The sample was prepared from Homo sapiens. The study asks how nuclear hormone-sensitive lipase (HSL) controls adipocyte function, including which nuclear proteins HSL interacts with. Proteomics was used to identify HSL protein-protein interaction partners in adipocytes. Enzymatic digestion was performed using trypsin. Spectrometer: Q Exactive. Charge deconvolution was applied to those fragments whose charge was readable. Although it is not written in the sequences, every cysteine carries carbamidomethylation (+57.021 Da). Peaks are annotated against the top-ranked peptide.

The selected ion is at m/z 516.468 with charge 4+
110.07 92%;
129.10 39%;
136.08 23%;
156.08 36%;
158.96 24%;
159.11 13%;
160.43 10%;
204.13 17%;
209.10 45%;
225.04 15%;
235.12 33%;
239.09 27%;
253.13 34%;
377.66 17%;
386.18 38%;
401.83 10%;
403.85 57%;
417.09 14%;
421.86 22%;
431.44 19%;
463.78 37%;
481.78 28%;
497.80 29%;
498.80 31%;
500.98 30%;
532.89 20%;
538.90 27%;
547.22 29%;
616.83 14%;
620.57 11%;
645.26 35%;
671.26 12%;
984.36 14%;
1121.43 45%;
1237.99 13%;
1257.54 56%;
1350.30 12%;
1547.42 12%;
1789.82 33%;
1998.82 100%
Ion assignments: 204.13 y2 +GK; 386.18 b3 +RND; 645.26 b6 +SGD; 984.36 b9 +HSD; 1121.43 b10 +H; 620.57 b15+++; 129.10 y1-H2O; 110.07 Imm-H; 136.08 Imm-Y
What it could be:
* RNDSGDHSDHM(+15.99)HYYQGK: highly likely
Theoretical neutral mass: 2061.8347 Da
Share of listed intensity explained: 27%
Bond coverage: 5 of 16
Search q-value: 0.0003
From protein: RNA-binding protein 6 (RBM6, P78332)
Residues: 743-759
Protein's organism: Homo sapiens